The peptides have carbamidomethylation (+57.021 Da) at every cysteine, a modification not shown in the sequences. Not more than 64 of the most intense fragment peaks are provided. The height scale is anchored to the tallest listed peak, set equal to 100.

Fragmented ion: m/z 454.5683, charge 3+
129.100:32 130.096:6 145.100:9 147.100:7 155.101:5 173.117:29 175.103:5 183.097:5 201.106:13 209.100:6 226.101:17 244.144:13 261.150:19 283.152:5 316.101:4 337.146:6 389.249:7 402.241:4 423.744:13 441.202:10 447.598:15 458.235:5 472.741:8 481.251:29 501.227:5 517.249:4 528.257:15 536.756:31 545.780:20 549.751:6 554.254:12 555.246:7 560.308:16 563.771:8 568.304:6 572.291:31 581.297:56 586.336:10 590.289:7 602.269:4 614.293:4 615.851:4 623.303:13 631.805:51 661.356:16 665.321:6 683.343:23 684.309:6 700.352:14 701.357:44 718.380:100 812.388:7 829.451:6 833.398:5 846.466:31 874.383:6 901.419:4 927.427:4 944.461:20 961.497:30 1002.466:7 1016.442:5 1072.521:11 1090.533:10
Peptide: VTAEDKGTGNKNK
Estimated confidence: 99%
Alternatives: none
PTMs: none | Monoisotopic mass: 1360.6947 Da | Share of listed intensity explained: 63% | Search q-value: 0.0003 | Protein match: Endoplasmic reticulum chaperone BiP (HSPA5, P11021) | Protein positions: 511-523 | Stretches of unproven order: G9-N10, N12-K13
Assigned peaks:
ion	m/z
y7+	718.38
y11++	581.30
y12++	631.81
b7+	701.36
y1-H2O+	129.10
y11-H2O++	572.29
y8+	846.47
y9+	961.50
y9++	481.25
b7-H2O+	683.34
y9-NH3+	944.46
y10++	545.78
y2+	261.15
y5+	560.31
y6+	661.36
y8++	423.74
y12-NH3++	623.30
y10-H2O+	1072.52
y10+	1090.53
y9-NH3++	472.74
y3+	389.25
y8-NH3+	829.45
b7-NH3+	684.31

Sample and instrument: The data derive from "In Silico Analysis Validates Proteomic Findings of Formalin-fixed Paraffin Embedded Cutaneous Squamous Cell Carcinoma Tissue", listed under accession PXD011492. Sample species: Homo sapiens. Recorded for this sample: material: skin tissue, formalin-fixed paraffin-embedded, laser-capture microdissected; clinical group: cutaneous squamous cell carcinoma tumor. Proteins were proteolysed with trypsin. The instrument used was LTQ Orbitrap.